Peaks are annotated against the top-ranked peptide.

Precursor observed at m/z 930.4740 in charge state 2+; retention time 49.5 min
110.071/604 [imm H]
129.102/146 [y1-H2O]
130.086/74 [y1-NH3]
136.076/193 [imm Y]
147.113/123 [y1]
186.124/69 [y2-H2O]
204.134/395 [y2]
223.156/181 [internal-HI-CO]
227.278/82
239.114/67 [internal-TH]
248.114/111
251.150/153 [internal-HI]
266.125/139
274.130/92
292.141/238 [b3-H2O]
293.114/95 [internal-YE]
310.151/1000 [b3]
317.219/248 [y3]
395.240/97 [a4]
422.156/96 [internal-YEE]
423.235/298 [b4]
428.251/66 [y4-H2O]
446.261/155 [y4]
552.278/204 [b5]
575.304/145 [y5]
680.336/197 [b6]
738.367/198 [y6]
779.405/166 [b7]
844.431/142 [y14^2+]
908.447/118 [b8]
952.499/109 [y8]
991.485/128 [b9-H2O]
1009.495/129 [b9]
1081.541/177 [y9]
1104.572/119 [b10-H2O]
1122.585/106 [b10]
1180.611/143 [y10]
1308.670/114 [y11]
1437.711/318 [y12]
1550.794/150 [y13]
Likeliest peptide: ATHIEQVETLYEELGK (secure)
Mods: none
Chemical formula: C82H130N20O29
Precursor mass error: +1.2 ppm
Matched intensity: 94%
Backbone bonds with an ion: 14 of 15
Neutral mass: 1858.933 Da
Cleavage: one end was not made by the enzyme

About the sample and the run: For digestion, trypsin was used. Method used for fragmentation: HCD.